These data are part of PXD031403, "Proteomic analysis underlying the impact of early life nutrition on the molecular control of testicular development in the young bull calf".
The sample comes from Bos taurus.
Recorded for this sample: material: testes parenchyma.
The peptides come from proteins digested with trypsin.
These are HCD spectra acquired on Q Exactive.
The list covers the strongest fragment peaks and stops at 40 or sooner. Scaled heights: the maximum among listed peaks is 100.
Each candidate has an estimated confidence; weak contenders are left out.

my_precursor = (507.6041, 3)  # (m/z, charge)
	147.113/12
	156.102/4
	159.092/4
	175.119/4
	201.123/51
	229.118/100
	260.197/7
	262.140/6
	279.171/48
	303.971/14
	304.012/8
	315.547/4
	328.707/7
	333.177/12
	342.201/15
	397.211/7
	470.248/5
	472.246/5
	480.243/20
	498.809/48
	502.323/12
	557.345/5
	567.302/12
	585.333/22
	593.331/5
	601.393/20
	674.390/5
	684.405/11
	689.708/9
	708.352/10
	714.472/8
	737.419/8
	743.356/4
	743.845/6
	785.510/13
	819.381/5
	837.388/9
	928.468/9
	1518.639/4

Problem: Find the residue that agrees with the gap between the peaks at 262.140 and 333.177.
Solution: The peaks are 71.037 apart, matching alanine (A) with residue mass 71.037.

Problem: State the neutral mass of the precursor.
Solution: 1519.790 Da, i.e. (m/z − 1.00728) × 3.

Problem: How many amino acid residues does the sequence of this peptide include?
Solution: 13 residues.

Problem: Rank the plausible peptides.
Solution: VDRTLVEDLFADK - 0.99

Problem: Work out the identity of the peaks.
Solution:
- y1, 147.113
- y2, 262.140
- y3, 333.177
- int(LVE), 342.201
- b4, 472.246
- y4, 480.243
- b5, 585.333
- y5, 593.331
- b6, 684.405
- y6, 708.352
- y7-H2O, 819.381
- y7, 837.388
- b8, 928.468

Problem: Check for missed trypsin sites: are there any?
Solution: 1, on the C-terminal side of R3.

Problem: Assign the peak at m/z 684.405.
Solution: It is b6 at m/z 684.405: the first 6 residues (VDRTLV), charge 1+.